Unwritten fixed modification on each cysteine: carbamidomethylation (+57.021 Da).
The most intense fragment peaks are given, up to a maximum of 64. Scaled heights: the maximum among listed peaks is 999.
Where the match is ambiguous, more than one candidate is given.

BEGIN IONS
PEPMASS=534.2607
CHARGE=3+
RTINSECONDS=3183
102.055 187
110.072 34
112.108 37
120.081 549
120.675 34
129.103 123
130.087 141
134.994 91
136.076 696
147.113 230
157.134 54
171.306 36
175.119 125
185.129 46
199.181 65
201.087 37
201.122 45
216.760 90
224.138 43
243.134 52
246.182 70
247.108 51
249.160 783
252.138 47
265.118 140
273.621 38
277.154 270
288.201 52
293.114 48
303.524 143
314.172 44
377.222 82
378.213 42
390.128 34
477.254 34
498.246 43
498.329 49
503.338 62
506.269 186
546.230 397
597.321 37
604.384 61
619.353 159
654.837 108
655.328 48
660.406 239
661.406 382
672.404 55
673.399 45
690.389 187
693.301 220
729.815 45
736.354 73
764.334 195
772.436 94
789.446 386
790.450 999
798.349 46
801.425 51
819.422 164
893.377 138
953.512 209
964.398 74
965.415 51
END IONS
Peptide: EYDRFAEALEMVK (very high)
Molecular formula: C71H109N17O23S | Monoisotopic mass: 1599.7603 Da | Matched intensity: 48% | Measured neutral mass: 1599.760 Da | Residues whose order the peaks leave open: E1-Y2, R4-A6
Annotated peaks: 147.113 y1, 246.182 y2, 377.222 y3, 506.269 y4, 619.353 y5, 690.389 y6, 819.422 y7, 597.321 y10^2+, 654.837 y11^2+, 293.114 b2, 129.103 y1-H2O, 130.087 y1-NH3, 801.425 y7-H2O, 390.128 b3-H2O, 546.230 b4-H2O, 273.621 b4-H2O^2+, 693.301 b5-H2O, 764.334 b6-H2O, 893.377 b7-H2O, 965.415 b8-NH3, 102.055 a1, 265.118 a2, 157.134 internal-AL-CO, 185.129 internal-AL, 201.087 internal-AE, 243.134 internal-LE, 314.172 internal-EAL, 120.081 Imm-F, 136.076 Imm-Y

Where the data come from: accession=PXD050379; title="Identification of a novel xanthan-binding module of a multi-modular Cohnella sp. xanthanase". Source organism: Cohnella sp. Experimental condition: strain: 56 VKM B-36720; genome: JAZDQE000000000; material: culture supernatant (secretome); extract: in-gel tryptic digest. Digest: trypsin. The measurements used Q Exactive HF as the mass spectrometer and HCD for fragmentation.